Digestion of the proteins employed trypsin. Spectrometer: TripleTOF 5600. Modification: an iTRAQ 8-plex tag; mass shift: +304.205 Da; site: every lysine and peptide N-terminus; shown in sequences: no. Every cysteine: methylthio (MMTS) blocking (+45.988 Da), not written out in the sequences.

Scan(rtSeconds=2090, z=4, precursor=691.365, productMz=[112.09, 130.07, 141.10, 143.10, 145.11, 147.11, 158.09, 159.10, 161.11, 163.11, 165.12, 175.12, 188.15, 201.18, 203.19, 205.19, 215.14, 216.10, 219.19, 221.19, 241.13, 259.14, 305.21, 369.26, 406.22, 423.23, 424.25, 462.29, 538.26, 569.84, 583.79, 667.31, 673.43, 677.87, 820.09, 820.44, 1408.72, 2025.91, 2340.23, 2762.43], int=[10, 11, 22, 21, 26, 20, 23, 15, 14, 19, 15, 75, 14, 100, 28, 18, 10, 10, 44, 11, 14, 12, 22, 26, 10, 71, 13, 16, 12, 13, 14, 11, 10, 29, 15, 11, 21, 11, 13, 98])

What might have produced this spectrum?
- KGESQTDIEITREEDFTR | confident, 99%

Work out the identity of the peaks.
m/z 158.09: y1-NH3
m/z 175.12: y1
m/z 259.14: y2-NH3
m/z 305.21: tag ion
m/z 369.26: b1++
m/z 423.23: y3
m/z 462.29: b3++
m/z 538.26: y4
m/z 569.84: b5++
m/z 583.79: y9++
m/z 667.31: y5
m/z 677.87: b7++
m/z 1408.72: y11
m/z 2025.91: y17
m/z 2340.23: b15

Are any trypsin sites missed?
2, after K1 and R12.